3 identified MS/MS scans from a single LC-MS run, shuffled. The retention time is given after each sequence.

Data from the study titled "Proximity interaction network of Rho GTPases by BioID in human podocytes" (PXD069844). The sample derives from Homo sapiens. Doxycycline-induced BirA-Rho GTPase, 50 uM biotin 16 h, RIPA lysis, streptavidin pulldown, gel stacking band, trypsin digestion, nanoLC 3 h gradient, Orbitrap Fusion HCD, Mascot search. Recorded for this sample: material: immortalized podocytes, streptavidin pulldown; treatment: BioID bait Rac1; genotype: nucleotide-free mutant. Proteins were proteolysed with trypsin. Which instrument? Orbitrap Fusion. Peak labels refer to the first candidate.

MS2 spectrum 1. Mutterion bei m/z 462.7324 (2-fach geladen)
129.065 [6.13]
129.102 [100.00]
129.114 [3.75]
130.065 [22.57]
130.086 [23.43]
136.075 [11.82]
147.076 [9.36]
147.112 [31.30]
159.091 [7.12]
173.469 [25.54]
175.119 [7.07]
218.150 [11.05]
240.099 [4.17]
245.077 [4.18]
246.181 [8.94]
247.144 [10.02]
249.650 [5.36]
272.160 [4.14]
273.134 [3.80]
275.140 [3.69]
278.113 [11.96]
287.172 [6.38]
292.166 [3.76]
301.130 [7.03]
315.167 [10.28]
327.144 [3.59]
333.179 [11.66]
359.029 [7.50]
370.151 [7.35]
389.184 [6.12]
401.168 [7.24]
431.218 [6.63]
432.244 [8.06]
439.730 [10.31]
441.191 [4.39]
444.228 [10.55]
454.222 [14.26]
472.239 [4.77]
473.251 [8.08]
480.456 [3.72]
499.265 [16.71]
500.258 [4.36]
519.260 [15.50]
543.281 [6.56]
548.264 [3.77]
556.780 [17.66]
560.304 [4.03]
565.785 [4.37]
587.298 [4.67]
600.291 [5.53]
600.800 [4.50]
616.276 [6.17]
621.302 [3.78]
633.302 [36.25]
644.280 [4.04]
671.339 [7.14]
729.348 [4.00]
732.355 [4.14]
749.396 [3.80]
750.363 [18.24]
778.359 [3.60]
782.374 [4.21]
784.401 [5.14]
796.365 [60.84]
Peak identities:
147.112  y1
218.150  y2
333.179  y3
519.260  y4
633.302  y5
796.365  y6
292.166  b2
778.359  b6
129.102  y1-H2O
130.086  y1-NH3
315.167  y3-H2O
616.276  y5-NH3
275.140  b2-NH3
389.184  b3-NH3
750.363  a6
454.222  prec-NH3++
136.075  imm(Y)
159.091  imm(W)
Interpretation: KYNWS[+27.9949]AK 90%
Recorded at 36.9 min

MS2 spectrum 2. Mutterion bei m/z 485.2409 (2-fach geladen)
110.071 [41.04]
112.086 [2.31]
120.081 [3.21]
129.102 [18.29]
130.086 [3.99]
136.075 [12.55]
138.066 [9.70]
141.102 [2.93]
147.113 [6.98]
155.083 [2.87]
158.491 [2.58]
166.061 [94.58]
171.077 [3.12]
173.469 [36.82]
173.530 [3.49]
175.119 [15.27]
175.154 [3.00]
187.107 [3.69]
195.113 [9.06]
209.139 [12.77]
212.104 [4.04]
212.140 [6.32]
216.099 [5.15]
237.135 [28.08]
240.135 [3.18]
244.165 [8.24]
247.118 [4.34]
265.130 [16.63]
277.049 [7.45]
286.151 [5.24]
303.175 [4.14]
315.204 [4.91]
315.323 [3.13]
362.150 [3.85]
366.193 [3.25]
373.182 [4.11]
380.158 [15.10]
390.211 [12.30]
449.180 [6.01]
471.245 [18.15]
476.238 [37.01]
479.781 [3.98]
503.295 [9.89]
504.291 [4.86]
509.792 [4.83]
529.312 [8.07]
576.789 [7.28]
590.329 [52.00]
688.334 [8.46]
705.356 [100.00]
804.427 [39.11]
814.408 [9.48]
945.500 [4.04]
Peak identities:
175.119  y1
303.175  y2
390.211  y3
503.295  y4
590.329  y5
705.356  y6
804.427  y7
166.061  b1
265.130  b2
380.158  b3
286.151  y2-NH3
373.182  y3-NH3
688.334  y6-NH3
247.118  b2-H2O
362.150  b3-H2O
449.180  b4-H2O
138.066  a1
237.135  a2
476.238  prec-H2O++
216.099  internal SQ
110.071  imm(H)
112.086  imm(R-NH3)
Interpretation: [+27.9949]-HVDSLSQR 90%
Recorded at 43.1 min

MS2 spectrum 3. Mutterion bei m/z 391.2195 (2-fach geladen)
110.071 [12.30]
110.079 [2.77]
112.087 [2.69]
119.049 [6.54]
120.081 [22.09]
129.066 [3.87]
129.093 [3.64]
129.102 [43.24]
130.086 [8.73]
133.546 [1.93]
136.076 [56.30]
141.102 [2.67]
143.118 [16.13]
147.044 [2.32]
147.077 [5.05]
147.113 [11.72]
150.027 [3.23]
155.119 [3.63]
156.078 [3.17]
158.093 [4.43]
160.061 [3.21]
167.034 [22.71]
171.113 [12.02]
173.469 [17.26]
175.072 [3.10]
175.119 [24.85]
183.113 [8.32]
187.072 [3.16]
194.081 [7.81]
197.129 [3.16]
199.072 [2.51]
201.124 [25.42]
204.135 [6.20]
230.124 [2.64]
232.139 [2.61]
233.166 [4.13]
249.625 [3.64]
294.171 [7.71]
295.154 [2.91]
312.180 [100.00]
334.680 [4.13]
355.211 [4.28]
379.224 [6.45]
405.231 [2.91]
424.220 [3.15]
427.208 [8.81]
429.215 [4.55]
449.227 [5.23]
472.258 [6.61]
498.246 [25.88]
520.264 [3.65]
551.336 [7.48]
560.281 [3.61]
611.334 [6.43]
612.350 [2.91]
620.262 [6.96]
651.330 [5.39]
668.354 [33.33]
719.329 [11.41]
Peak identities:
175.119  y1
312.180  y2
427.208  y3
498.246  y4
249.625  y4++
611.334  y5
668.354  y6
334.680  y6++
171.113  b2
158.093  y1-NH3
294.171  y2-H2O
295.154  y2-NH3
651.330  y6-NH3
143.118  a2
187.072  internal AD
110.071  imm(H)
112.087  imm(R-NH3)
Interpretation: LGLADHR 99%
Recorded at 40.6 min